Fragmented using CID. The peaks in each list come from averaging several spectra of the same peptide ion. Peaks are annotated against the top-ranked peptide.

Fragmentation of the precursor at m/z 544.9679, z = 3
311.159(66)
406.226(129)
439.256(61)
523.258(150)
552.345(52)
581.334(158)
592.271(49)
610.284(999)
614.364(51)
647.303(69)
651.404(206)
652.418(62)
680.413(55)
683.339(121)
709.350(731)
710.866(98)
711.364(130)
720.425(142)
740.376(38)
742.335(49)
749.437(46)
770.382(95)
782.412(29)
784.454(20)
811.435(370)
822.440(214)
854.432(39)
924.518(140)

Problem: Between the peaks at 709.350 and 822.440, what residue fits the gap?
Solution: The step is 113.090; leucine or isoleucine (L/I) has residue mass 113.084 and matches it.

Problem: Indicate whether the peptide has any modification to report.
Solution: Yes, as follows: carbamidomethylation on C8.

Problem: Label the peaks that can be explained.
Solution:
y4+ 523.258
y5+ 610.284
y6+ 709.350
y7+ 822.440
y13++ 710.866
b6+ 552.345
b7+ 651.404
b8+ 811.435
b8++ 406.226
b9+ 924.518
y5-H2O+ 592.271
b7+ 13C 652.418
y13++ 13C 711.364

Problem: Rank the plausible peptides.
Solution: VLKPGGVC[Carbamidomethyl]IVSFSNR - high

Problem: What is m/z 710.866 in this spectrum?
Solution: m/z 710.866 is due to y13++, that is, the last 13 residues (KPGGVCIVSFSNR), charge 2+.